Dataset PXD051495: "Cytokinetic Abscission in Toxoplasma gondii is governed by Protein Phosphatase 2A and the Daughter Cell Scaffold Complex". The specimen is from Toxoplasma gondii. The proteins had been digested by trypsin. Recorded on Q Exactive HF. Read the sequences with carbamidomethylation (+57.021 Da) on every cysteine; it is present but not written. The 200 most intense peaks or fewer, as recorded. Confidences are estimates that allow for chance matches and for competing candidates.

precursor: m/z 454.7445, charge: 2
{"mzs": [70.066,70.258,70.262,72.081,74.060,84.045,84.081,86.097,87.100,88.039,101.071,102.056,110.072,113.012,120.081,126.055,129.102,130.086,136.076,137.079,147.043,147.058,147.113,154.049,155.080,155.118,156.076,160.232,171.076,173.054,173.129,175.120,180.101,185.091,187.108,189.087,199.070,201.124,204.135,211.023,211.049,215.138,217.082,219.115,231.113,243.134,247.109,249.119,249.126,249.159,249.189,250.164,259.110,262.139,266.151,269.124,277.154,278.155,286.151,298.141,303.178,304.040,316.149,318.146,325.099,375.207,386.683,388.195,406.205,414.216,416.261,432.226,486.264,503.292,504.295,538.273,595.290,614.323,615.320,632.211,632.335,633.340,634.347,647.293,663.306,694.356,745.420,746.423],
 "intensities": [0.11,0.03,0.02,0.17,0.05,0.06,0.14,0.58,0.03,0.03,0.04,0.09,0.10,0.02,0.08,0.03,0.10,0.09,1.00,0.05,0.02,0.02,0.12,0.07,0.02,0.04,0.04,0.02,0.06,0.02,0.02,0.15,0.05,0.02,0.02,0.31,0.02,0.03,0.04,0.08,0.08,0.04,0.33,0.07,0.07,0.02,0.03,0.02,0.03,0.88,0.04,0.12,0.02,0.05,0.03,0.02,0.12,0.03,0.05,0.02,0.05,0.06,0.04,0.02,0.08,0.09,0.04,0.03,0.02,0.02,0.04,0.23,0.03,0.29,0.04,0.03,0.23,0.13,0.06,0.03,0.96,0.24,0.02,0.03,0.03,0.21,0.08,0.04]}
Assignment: YIESIQR
Reliability: 99%
Alternative assignments: -
Modified residues: none; Chemical formula: C40H65N11O13; Calculated monoisotopic mass: 907.4763 Da; Cleavages seen: 6 of 6; Taxon: Toxoplasma gondii; Precursor neutral mass: 907.474 Da; Residues whose order the peaks leave open: none
Peak assignments:
84.05  imm. E-H2O
86.10  imm. L/I
87.10  imm. L/I 13C
101.07  imm. Q
102.06  imm. E
136.08  imm. Y
137.08  imm. Y 13C
173.13  internal-SI-CO
175.12  y1
201.12  internal-SI
215.14  internal-IE-CO
243.13  internal-IE
249.16  a2
250.16  a2 13C
277.15  b2
286.15  y2-NH3
303.18  y2
416.26  y3
486.26  y4-NH3
503.29  y4
504.30  y4 13C
614.32  y5-H2O
615.32  y5-H2O 13C
632.34  y5
633.34  y5 13C
634.35  y5 13C2
745.42  y6
746.42  y6 13C
Probably mixed in: SEVYGPMK, charge 2, m/z 455.72; its peaks: y1 147.11, b2 217.08, y2 278.16, b3 316.15, y3 375.21, y4 432.23, y5 595.29, y6 694.36